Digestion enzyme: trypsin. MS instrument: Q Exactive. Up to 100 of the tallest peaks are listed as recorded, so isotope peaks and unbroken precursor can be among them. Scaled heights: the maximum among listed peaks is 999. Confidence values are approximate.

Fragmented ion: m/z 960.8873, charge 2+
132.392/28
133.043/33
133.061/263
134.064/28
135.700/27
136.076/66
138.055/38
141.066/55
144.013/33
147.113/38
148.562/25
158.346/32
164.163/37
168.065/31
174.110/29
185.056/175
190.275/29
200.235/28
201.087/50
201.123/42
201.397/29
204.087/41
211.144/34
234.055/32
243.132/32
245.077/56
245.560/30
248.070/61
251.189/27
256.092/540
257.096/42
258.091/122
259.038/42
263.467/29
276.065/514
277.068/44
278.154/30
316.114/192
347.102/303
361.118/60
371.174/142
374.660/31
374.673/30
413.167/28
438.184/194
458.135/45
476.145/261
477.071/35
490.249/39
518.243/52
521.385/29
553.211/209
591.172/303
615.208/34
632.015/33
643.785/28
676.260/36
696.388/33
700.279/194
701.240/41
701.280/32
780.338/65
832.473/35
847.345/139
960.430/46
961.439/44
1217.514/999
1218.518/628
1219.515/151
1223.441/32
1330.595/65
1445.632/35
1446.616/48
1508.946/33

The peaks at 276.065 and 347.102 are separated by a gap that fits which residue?
A residue mass of 71.037, that of alanine (A), matches the observed gap of 71.037.

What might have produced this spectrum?
DC(cam)AEDIPC(cam)LFFDC(cam)MK
Match probability: 0.99
Other contenders: n/a

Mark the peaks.
133.043 [imm(C(cam))]; 147.113 [y1]; 201.087 [int AE]; 211.144 [int IP]; 245.077 [int ED]; 248.070 [a2]; 258.091 [int PC(cam)]; 276.065 [b2]; 277.068 [b2 13C]; 278.154 [y2]; 316.114 [int AED]; 347.102 [b3]; 361.118 [int C(cam)AE]; 371.174 [int IPC(cam)]; 438.184 [y3]; 458.135 [b4-H2O]; 476.145 [b4]; 518.243 [int PC(cam)LF]; 553.211 [y4]; 591.172 [b5]; 700.279 [y5]; 701.280 [y5 13C]; 780.338 [int PC(cam)LFFD]; 847.345 [y6]; 1217.514 [y9]; 1218.518 [y9 13C]; 1219.515 [y9 13C2]; 1330.595 [y10]; 1445.632 [y11]